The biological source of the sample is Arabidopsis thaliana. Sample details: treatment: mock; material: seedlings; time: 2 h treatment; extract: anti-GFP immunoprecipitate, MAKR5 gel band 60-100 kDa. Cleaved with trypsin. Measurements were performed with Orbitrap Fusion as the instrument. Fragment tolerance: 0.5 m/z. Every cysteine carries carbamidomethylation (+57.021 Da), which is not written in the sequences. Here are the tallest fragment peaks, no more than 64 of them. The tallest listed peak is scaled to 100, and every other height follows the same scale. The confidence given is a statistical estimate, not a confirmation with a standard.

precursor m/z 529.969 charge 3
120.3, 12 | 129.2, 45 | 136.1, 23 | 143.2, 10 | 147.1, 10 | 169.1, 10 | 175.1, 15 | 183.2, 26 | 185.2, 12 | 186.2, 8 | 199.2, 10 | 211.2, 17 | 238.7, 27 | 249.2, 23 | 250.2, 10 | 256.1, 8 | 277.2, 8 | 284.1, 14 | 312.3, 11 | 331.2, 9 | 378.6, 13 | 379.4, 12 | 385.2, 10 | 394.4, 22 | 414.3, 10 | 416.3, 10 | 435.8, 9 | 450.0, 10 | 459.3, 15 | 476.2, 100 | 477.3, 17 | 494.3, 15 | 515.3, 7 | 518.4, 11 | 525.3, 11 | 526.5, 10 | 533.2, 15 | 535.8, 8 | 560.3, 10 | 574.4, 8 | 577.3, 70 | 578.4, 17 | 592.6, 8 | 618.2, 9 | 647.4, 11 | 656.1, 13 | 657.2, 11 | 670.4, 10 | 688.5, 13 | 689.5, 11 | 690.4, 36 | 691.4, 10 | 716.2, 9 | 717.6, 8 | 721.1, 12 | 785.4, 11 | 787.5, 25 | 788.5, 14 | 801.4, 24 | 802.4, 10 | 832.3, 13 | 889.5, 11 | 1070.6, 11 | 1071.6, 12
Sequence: LYKLPDAPITPGFR - 0.99
Modifications: none
Theoretical neutral mass: 1586.8821 Da
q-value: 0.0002
Fragment ions:
120.3, 12 "none" | 129.2, 45 "none" | 136.1, 23 "imm. Y" | 143.2, 10 "none" | 147.1, 10 "none" | 169.1, 10 "none" | 175.1, 15 "y1" | 183.2, 26 "none" | 185.2, 12 "none" | 186.2, 8 "none" | 199.2, 10 "none" | 211.2, 17 "none" | 238.7, 27 "y4(2+)" | 249.2, 23 "a2" | 250.2, 10 "none" | 256.1, 8 "none" | 277.2, 8 "b2" | 284.1, 14 "none" | 312.3, 11 "none" | 331.2, 9 "none" | 378.6, 13 "none" | 379.4, 12 "none" | 385.2, 10 "none" | 394.4, 22 "y7(2+)" | 414.3, 10 "none" | 416.3, 10 "none" | 435.8, 9 "none" | 450.0, 10 "b8(2+)" | 459.3, 15 "none" | 476.2, 100 "y4" | 477.3, 17 "y4+i" | 494.3, 15 "none" | 515.3, 7 "none" | 518.4, 11 "b4" | 525.3, 11 "none" | 526.5, 10 "none" | 533.2, 15 "none" | 535.8, 8 "y10(2+)" | 560.3, 10 "y5-NH3" | 574.4, 8 "none" | 577.3, 70 "y5" | 578.4, 17 "y5+i" | 592.6, 8 "y11(2+)" | 618.2, 9 "none" | 647.4, 11 "none" | 656.1, 13 "none" | 657.2, 11 "none" | 670.4, 10 "none" | 688.5, 13 "none" | 689.5, 11 "none" | 690.4, 36 "y6" | 691.4, 10 "y6+i" | 716.2, 9 "none" | 717.6, 8 "none" | 721.1, 12 "none" | 785.4, 11 "none" | 787.5, 25 "y7" | 788.5, 14 "y7+i" | 801.4, 24 "b7" | 802.4, 10 "b7+i" | 832.3, 13 "none" | 889.5, 11 "none" | 1070.6, 11 "y10" | 1071.6, 12 "none"